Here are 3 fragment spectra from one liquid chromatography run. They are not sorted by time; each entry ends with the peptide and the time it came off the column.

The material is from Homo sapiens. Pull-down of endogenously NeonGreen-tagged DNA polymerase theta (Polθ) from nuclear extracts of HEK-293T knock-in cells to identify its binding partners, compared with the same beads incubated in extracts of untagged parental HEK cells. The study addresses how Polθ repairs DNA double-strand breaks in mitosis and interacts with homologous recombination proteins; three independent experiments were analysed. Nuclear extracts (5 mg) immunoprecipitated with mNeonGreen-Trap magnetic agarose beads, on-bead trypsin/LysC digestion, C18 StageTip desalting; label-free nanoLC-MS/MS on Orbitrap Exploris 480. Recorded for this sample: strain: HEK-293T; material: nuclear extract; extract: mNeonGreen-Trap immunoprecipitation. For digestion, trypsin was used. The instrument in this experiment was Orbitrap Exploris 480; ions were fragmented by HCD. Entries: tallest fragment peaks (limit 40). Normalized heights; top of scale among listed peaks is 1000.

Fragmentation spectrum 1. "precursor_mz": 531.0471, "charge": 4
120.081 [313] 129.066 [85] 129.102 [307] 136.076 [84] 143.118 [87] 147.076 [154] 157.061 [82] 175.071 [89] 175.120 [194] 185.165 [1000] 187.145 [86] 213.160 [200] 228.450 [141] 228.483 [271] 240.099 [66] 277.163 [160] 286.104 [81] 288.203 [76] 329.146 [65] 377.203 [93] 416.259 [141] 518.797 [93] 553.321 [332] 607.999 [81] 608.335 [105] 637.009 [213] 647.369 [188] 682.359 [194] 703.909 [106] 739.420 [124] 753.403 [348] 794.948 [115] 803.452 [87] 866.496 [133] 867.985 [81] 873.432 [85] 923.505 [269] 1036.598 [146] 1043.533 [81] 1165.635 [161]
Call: LVSSEQALKELGLAEHQLR [0.99]
Matched peaks: 175.120 [y1] | 288.203 [y2] | 416.259 [y3] | 553.321 [y4] | 277.163 [y4^2] | 682.359 [y5] | 753.403 [y6] | 377.203 [y6^2] | 866.496 [y7] | 923.505 [y8] | 1036.598 [y9] | 518.797 [y9^2] | 1165.635 [y10] | 647.369 [y11^2] | 703.909 [y12^2] | 739.420 [y13^2] | 803.452 [y14^2] | 867.985 [y15^2] | 607.999 [y16^3] | 637.009 [y17^3] | 213.160 [b2] | 794.948 [y14-17^2] | 185.165 [a2] | 147.076 [int. SS-28] | 157.061 [int. SS-18] | 175.071 [int. SS] | 329.146 [int. EQA] | 608.335 [y16^3 iso1]
Retention time: 64.8 min

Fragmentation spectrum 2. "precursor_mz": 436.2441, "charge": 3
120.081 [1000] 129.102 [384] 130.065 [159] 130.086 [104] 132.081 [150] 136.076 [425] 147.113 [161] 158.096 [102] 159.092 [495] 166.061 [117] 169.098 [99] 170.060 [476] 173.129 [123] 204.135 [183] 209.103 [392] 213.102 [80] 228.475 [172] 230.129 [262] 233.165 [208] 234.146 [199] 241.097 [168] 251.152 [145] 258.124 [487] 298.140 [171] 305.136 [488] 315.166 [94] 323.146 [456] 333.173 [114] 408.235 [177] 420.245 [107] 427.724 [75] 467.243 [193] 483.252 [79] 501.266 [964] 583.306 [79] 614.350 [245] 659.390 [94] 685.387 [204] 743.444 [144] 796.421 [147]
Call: FIIHNVYSVSK [0.99]
Matched peaks: 147.113 [y1] | 234.146 [y2] | 420.245 [y4] | 583.306 [y5] | 796.421 [y7] | 467.243 [y8^2] | 129.102 [y1-18] | 130.086 [y1-17] | 233.165 [a2] | 120.081 [F immonium] | 136.076 [Y immonium]
Retention time: 46.6 min

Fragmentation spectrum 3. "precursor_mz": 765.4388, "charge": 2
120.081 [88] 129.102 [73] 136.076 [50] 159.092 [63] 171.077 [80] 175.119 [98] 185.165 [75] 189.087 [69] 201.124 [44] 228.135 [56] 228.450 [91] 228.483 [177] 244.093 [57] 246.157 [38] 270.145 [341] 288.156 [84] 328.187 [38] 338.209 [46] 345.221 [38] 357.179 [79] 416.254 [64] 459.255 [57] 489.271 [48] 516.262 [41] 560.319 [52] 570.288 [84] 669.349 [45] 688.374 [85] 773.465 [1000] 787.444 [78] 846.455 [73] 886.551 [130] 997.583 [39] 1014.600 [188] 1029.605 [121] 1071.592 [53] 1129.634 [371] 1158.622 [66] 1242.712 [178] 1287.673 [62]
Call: STVIDQIPFLAVAR [0.99]
Matched peaks: 175.119 [y1] | 246.157 [y2] | 345.221 [y3] | 416.254 [y4] | 773.465 [y7] | 886.551 [y8] | 1014.600 [y9] | 1129.634 [y10] | 1242.712 [y11] | 189.087 [b2] | 288.156 [b3] | 516.262 [b5] | 997.583 [y9-17] | 171.077 [b2-18] | 270.145 [b3-18] | 201.124 [int. TV] | 244.093 [int. DQ] | 328.187 [int. VID] | 357.179 [int. IDQ] | 120.081 [F immonium]
Retention time: 87.9 min